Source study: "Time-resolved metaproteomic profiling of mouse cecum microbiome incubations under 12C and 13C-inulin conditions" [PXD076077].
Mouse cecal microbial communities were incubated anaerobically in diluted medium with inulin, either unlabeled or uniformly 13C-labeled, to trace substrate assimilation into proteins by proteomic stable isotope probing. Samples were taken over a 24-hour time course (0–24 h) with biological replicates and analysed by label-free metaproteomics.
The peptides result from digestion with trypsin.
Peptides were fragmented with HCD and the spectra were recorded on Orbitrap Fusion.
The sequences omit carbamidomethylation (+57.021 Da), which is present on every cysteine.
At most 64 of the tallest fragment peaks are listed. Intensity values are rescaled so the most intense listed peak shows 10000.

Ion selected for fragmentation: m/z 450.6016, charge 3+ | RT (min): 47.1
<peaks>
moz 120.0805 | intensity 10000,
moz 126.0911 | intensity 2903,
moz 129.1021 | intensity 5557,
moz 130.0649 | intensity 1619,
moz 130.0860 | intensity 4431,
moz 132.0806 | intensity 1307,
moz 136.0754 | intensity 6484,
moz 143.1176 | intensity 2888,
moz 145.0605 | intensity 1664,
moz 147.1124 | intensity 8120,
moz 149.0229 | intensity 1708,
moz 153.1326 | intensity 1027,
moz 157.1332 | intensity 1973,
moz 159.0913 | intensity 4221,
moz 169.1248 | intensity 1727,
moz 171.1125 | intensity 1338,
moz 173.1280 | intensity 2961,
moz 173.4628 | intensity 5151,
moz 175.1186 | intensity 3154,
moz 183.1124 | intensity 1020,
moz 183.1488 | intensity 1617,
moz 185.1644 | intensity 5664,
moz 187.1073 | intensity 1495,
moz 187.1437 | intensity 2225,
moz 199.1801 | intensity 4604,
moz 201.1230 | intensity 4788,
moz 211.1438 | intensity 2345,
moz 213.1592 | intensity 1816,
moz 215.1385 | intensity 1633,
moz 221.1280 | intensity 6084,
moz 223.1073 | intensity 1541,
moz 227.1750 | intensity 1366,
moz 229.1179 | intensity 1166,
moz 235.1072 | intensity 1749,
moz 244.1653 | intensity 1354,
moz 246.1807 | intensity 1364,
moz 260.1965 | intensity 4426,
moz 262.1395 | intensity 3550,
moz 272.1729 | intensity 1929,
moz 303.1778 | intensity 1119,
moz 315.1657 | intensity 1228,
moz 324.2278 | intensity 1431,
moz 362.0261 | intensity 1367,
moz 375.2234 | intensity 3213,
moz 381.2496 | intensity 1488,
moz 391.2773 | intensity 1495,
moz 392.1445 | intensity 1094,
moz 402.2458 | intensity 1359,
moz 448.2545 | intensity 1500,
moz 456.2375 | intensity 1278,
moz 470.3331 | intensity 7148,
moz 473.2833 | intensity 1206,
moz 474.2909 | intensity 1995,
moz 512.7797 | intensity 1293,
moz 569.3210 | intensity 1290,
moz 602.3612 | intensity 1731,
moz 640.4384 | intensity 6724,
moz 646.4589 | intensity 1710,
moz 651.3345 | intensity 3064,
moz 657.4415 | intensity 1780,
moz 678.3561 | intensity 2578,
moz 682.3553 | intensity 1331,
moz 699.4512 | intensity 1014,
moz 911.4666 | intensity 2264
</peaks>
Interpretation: LVLIDGHSILNR
Conf.: 0.45
Also possible: IVLIDGHSILNR [0.45]
Mass alone cannot separate the I and L versions.
Observed mass: 1348.783 Da
Annotation (top candidate): 175.1186 [y1]; 402.2458 [y3]; 602.3612 [y5]; 911.4666 [y8]; 456.2375 [y8 2+]; 512.7797 [y9 2+]; 569.3210 [y10 2+]; 213.1592 [b2]; 185.1644 [a2]